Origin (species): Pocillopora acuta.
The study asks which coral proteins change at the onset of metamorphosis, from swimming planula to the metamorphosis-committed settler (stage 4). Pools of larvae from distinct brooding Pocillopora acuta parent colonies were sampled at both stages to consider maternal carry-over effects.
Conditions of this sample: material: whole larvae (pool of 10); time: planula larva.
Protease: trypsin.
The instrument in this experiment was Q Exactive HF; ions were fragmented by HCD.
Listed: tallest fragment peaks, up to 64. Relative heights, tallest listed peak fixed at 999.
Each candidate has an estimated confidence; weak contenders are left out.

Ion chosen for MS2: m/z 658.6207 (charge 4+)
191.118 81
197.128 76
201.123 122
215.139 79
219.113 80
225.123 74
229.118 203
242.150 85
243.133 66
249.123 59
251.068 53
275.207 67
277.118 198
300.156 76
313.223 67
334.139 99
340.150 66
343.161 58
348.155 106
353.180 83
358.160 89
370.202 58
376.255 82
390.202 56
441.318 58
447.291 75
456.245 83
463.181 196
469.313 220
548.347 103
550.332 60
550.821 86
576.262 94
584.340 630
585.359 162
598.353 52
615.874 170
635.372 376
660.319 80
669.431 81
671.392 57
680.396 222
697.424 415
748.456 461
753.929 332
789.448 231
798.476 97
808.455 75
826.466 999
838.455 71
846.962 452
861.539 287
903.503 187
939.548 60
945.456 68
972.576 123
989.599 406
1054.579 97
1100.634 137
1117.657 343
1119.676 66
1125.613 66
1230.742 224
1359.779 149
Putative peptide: KLAGVDLEIDAFELQQILSTATKK
Certainty: firm, 99%
Other contenders: -
Calculated monoisotopic mass: 2630.4531 Da | Mass error: +0.2 ppm | Bonds covered: 18 of 23 | From protein: Calpain catalytic domain-containing protein (pdam_00019720, A0A3M6TZA6) | Measured neutral mass: 2630.454 Da | Order taken from the database: K1-A3, G4-V5, S19-T20
Peak annotations:
191.12	internal AF-CO
201.12	internal LS
215.14	internal LE-CO
219.11	internal AF
225.12	internal LE-H2O
229.12	internal DL
242.15	internal LQ
243.13	internal LE
249.12	internal FE-CO
275.21	y2+
277.12	internal FE
300.16	internal IDA
313.22	b3+
334.14	internal DAF
340.15	internal DLE-H2O
343.16	internal AGVD
348.16	internal AFE
358.16	internal DLE
376.26	y3+
390.20	internal FEL
441.32	a5+
447.29	y4+
463.18	internal DAFE
469.31	b5+
550.33	y10-H2O++
550.82	y10-NH3++
584.34	b6+
615.87	y11++
635.37	y6+
669.43	a7+
671.39	y12-H2O++
680.40	y12++
697.42	b7+
748.46	y7+
753.93	y13++
789.45	y14++
798.48	a8+
808.46	b8-H2O+
826.47	b8+
838.46	y15-NH3++
846.96	y15++
861.54	y8+
903.50	y16++
939.55	b9+
972.58	y9-NH3+
989.60	y9+
1054.58	b10+
1100.63	y10-NH3+
1117.66	y10+
1125.61	b11+
1230.74	y11+
1359.78	y12+